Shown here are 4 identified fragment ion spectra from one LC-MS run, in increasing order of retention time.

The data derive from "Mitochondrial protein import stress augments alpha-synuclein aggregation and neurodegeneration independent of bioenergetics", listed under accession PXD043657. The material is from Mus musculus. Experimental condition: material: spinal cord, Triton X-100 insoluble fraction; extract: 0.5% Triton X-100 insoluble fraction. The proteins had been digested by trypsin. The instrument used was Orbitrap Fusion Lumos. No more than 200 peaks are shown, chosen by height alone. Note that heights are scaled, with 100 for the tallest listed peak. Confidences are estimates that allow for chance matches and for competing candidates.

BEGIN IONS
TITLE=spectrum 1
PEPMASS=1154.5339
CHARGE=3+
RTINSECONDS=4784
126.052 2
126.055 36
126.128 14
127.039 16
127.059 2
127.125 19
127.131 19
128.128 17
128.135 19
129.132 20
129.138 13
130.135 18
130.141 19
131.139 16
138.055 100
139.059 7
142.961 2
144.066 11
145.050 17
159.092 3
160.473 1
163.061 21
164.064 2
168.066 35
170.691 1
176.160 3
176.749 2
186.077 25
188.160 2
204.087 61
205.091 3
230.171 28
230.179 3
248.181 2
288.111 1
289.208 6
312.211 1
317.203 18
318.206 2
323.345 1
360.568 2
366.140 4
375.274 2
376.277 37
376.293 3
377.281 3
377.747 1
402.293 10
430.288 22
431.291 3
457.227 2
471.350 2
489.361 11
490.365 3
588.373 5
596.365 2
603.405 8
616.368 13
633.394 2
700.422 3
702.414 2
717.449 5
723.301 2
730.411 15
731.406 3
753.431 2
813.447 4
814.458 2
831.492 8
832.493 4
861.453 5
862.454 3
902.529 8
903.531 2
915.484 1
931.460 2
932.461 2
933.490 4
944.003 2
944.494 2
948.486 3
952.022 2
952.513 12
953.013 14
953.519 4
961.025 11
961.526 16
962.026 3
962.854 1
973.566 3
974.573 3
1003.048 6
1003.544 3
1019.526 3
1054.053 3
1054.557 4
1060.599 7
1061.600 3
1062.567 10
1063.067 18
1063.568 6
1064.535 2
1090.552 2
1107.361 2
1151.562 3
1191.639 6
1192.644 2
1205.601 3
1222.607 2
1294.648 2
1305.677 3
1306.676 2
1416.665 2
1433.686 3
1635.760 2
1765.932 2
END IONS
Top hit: (tmt)-SLWN(HexNAc2Hex7)MSAANNNIK(tmt)
Estimated probability: 90%
Calculated mass: 3460.5578 Da
Species: Mus musculus
Fragment ions:
138.06	ox HexNAc fragment
204.09	ox HexNAc
376.28	y1
168.07	ox HexNAc-2H2O
230.17	tag ion
186.08	ox HexNAc-H2O
430.29	b2
129.13	tag reporter
130.14	tag reporter
127.13	tag reporter
127.13	tag reporter
128.14	tag reporter
130.14	tag reporter
1063.07	Y1^2 13C
317.20	b1
128.13	tag reporter
131.14	tag reporter
961.53	Y0^2 13C
730.41	b4
126.13	tag reporter
616.37	b3
129.14	tag reporter
489.36	y2
144.07	ox HexNAc fragment
961.03	Y0^2
1062.57	Y1^2
402.29	a2
603.41	y3
831.49	y5
902.53	y6
139.06	ox HexNAc fragment 13C
1060.60	y8
1063.57	Y1^2 13C2
1191.64	y9
289.21	a1
588.37	a3
861.45	b5
717.45	y4
832.49	y5 13C
366.14	ox HexHexNAc
974.57	y7 13C
490.37	y2 13C
1061.60	y8 13C
973.57	y7
1305.68	y10
205.09	ox HexNAc 13C
1019.53	b7
962.03	Y0^2 13C2
431.29	b2 13C
700.42	y4-17
377.28	y1 13C
159.09	W immonium
862.45	b5 13C
948.49	b6
903.53	y6 13C
1090.55	b8
931.46	b6-17
318.21	b1 13C
471.35	y2-18
1192.64	y9 13C
702.41	a4
932.46	b6-17 13C
1306.68	y10 13C

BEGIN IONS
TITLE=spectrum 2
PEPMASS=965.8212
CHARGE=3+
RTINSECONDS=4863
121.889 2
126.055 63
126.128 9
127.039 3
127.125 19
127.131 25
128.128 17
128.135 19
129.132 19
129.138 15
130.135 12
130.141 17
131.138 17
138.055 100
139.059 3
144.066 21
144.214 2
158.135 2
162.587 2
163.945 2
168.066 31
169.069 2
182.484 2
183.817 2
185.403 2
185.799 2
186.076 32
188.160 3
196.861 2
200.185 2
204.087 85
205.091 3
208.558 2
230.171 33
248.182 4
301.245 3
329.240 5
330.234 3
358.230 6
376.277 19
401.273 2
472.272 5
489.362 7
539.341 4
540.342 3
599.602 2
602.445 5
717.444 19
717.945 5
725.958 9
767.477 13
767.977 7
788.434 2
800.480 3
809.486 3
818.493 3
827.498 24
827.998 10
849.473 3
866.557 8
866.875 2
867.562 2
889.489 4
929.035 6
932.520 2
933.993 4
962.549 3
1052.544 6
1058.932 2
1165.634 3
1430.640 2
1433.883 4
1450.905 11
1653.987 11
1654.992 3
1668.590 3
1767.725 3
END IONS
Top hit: (tmt)-QNITYLLK(tmt) carrying about 1445 Da of N-glycan of unsettled composition
Estimated probability: 90%
Fragment ions:
138.06	ox HexNAc fragment
204.09	ox HexNAc
230.17	tag ion
186.08	ox HexNAc-H2O
168.07	ox HexNAc-2H2O
127.13	tag reporter
827.50	Y1^2
144.07	ox HexNAc fragment
127.13	tag reporter
129.13	tag reporter
128.14	tag reporter
376.28	y1
131.14	tag reporter
128.13	tag reporter
130.14	tag reporter
129.14	tag reporter
130.14	tag reporter
1653.99	Y1
1450.91	Y0
828.00	Y1^2 13C
725.96	Y0^2
126.13	tag reporter
866.56	y5
489.36	y2
929.04	Y2^2
358.23	b1
602.45	y3
472.27	b2
1654.99	Y1 13C
962.55	b6
330.23	a1
205.09	ox HexNAc 13C
139.06	ox HexNAc fragment 13C
849.47	b5
169.07	ox HexNAc-2H2O 13C
867.56	y5 13C

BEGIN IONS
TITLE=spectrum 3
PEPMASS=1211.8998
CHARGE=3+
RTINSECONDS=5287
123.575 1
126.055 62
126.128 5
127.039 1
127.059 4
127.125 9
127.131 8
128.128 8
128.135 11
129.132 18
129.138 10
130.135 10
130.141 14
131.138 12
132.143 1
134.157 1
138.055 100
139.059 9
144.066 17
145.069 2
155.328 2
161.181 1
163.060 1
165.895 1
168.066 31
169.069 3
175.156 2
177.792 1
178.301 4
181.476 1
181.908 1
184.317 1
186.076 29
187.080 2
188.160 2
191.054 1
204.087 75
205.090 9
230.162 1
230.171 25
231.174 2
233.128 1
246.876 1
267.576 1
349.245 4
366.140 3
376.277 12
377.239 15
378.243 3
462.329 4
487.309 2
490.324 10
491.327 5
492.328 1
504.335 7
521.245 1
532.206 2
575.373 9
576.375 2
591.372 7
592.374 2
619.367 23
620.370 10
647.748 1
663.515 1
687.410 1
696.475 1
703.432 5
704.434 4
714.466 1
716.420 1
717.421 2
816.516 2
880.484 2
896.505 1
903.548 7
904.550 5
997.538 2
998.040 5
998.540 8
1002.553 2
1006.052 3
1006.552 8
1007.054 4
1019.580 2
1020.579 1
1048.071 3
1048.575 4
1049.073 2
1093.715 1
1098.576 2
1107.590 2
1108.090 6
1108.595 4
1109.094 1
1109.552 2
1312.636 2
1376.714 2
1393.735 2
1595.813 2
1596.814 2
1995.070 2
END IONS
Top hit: (tmt)-FLEPYN(HexNAc4Hex5)DSIQAQK(tmt)
Estimated probability: 90%
Calculated mass: 3632.6644 Da
Species: Mus musculus
Fragment ions:
138.06	ox HexNAc fragment
204.09	ox HexNAc
168.07	ox HexNAc-2H2O
186.08	ox HexNAc-H2O
230.17	tag ion
619.37	b3
129.13	tag reporter
144.07	ox HexNAc fragment
377.24	b1
130.14	tag reporter
131.14	tag reporter
376.28	y1
128.14	tag reporter
130.14	tag reporter
490.32	b2
129.14	tag reporter
620.37	b3 13C
139.06	ox HexNAc fragment 13C
127.13	tag reporter
575.37	y3
205.09	ox HexNAc 13C
127.13	tag reporter
128.13	tag reporter
903.55	y6
504.34	y2
591.37	a3
703.43	y4
126.13	tag reporter
904.55	y6 13C
491.33	b2 13C
349.25	a1
462.33	a2
704.43	y4 13C
378.24	b1 13C
366.14	ox HexHexNAc
169.07	ox HexNAc-2H2O 13C
1006.05	Y0^2
576.38	y3 13C
816.52	y5
187.08	ox HexNAc-H2O 13C
487.31	y2-17
1107.59	Y1^2
592.37	a3 13C
231.17	tag ion 13C
145.07	ox HexNAc fragment 13C
716.42	b4
132.14	tag reporter 13C
492.33	b2 13C2

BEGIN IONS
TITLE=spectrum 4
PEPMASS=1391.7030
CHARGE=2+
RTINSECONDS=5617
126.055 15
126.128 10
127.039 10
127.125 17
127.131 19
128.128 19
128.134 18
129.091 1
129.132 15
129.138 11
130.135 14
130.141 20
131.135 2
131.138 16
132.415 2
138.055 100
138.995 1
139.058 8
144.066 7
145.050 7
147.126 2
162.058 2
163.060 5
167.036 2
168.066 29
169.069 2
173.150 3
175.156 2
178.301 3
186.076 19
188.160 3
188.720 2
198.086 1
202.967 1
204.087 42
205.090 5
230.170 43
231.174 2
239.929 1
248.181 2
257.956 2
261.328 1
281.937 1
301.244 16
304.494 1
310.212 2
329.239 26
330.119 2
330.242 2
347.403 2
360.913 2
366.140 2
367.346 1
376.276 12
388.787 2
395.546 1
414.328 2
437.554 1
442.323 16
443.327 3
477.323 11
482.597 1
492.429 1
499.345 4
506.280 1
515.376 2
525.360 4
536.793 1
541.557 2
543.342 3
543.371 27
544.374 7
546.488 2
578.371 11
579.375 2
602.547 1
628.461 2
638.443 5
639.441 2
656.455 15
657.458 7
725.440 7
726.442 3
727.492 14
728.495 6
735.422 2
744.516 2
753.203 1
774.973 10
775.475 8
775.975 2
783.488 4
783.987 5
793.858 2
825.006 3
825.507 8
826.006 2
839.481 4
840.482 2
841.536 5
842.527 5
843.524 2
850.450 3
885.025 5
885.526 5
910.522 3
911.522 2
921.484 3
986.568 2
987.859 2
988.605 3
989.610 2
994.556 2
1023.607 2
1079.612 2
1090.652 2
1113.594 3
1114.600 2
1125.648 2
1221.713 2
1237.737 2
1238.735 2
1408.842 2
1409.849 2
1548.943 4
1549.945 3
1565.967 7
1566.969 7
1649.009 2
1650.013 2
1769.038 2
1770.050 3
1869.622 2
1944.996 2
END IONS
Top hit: (tmt)-VLTLAN(HexNAc2Hex5)FTTK(tmt)
Estimated probability: 90%
Calculated mass: 2781.3823 Da
Species: Mus musculus
Fragment ions:
138.06	ox HexNAc fragment
230.17	tag ion
204.09	ox HexNAc
168.07	ox HexNAc-2H2O
543.37	b3
329.24	b1
130.14	tag reporter
186.08	ox HexNAc-H2O
127.13	tag reporter
128.13	tag reporter
128.13	tag reporter
127.13	tag reporter
131.14	tag reporter
301.24	a1
442.32	b2
656.46	b4
129.13	tag reporter
130.14	tag reporter
727.49	b5
376.28	y1
129.14	tag reporter
578.37	y3
477.32	y2
126.13	tag reporter
139.06	ox HexNAc fragment 13C
1566.97	Y0 13C
544.37	b3 13C
144.07	ox HexNAc fragment
657.46	b4 13C
725.44	y4
1565.97	Y0
728.50	b5 13C
885.53	Y1^2 13C
783.99	Y0^2 13C
885.03	Y1^2
638.44	b4-18
205.09	ox HexNAc 13C
841.54	b6
525.36	b3-18
839.48	y5
783.49	Y0^2
910.52	y6
726.44	y4 13C
1770.05	Y1 13C
443.33	b2 13C
988.61	b7
169.07	ox HexNAc-2H2O 13C
989.61	b7 13C
911.52	y6 13C
579.38	y3 13C
414.33	a2
1769.04	Y1
628.46	a4
231.17	tag ion 13C
1237.74	y9
1238.74	y9 13C
330.24	b1 13C
131.14	tag reporter
1023.61	y7
840.48	y5 13C
986.57	Y2^2
515.38	a3
639.44	b4-18 13C
366.14	ox HexHexNAc